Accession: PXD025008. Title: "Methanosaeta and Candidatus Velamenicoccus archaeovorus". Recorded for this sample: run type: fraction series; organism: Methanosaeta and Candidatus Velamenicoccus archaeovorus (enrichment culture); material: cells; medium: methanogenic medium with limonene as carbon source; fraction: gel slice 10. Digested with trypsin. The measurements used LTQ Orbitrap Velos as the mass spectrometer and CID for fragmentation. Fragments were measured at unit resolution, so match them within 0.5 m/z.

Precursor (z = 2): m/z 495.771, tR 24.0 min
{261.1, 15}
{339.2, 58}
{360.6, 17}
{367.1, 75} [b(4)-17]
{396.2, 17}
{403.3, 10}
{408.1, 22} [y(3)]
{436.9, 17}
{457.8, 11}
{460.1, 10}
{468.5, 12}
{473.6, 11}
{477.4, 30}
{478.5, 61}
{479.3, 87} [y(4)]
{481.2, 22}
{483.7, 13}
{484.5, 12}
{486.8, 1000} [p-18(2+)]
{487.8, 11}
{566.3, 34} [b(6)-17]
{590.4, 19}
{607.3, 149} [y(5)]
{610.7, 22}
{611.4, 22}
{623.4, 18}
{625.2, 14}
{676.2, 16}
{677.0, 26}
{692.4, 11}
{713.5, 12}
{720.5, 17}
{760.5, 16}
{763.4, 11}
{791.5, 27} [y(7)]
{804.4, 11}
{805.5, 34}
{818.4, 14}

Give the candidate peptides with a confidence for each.
* QAAIQAFNK, 99%

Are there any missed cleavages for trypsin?
Count: 0.